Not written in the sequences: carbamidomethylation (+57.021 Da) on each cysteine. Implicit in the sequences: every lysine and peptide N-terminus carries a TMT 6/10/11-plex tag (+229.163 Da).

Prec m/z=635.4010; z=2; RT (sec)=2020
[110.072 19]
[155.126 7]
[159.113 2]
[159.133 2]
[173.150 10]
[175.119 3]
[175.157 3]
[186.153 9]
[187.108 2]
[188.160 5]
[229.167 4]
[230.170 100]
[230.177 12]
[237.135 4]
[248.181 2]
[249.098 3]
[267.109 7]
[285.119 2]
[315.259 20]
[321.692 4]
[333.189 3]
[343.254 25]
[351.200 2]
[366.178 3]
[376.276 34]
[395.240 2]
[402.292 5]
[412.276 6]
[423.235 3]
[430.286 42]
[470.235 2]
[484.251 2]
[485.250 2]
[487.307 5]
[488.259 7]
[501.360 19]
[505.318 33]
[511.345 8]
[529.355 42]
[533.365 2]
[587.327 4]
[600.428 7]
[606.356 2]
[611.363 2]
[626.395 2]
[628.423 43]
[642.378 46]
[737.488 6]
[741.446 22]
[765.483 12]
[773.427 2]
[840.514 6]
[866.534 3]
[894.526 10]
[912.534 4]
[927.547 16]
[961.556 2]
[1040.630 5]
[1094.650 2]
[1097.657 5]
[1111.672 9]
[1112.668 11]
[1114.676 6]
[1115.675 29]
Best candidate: LSVVHEK (prob. 0.99)
PTMs: only the fixed ones; Molecular formula: C52[13C]8H102N12[15N]2O15; Precursor error: +1.3 ppm; Matched intensity: 77%; Backbone bonds with an ion: 6 of 6; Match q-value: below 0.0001; Protein: Calpastatin (CAST, P20810); Species: Homo sapiens; Neutral mass: 1268.787 Da
Marked peaks:
| m/z | ion |
|---|---|
| 110.07 | imm(H) |
| 159.11 | int SV-CO |
| 187.11 | int SV |
| 230.17 | cleaved tag |
| 237.14 | int VH |
| 249.10 | int HE-H2O |
| 267.11 | int HE |
| 315.26 | a1 |
| 343.25 | b1 |
| 366.18 | int VHE |
| 376.28 | y1 |
| 402.29 | a2 |
| 412.28 | b2-H2O |
| 423.24 | int SVVH |
| 430.29 | b2 |
| 487.31 | y2-H2O |
| 501.36 | a3 |
| 505.32 | y2 |
| 511.35 | b3-H2O |
| 529.36 | b3 |
| 600.43 | a4 |
| 626.40 | precursor-H2O++ |
| 628.42 | b4 |
| 642.38 | y3 |
| 737.49 | a5 |
| 741.45 | y4 |
| 765.48 | b5 |
| 840.51 | y5 |
| 866.53 | a6 |
| 894.53 | b6 |
| 927.55 | y6 |

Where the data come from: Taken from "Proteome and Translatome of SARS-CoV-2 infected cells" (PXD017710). This one is from Homo sapiens. The sample: run type: fraction series; material: cells; fraction: 7. The sample was digested using trypsin. Spectra were acquired by HCD fragmentation; the instrument was Q Exactive HF.